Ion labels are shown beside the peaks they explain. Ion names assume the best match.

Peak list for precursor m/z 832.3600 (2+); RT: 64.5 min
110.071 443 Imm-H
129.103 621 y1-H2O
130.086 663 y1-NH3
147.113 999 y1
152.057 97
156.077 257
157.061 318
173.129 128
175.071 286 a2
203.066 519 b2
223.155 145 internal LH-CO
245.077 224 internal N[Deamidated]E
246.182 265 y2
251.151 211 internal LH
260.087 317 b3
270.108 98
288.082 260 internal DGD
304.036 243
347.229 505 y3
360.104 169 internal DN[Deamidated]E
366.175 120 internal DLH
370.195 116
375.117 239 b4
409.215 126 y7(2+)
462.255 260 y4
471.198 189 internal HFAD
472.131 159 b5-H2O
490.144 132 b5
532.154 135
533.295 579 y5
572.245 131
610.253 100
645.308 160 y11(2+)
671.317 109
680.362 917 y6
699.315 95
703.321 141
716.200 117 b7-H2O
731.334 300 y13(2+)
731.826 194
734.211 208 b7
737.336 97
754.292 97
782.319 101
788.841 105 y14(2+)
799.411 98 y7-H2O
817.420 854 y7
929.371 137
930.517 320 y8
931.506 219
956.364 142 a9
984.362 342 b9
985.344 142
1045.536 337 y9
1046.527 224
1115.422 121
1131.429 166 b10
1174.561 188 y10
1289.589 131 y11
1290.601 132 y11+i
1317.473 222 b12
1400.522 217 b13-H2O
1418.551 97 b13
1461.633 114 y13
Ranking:
#1 SDGDN[Deamidated]EDLHFADTVK (0.99)
Elemental formula: C69H102N18O30 | Calculated mass: 1662.7009 Da | Matched intensity: 79% | Backbone bonds with an ion: 14 of 14 | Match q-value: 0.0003 | Protein's organism: Helicobacter cinaedi | Order not shown by the fragments: none

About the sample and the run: Sample source (organism): Helicobacter cinaedi CCUG 18818 = ATCC BAA-847. Proteolysis was carried out with trypsin. MS instrument: Q Exactive HF.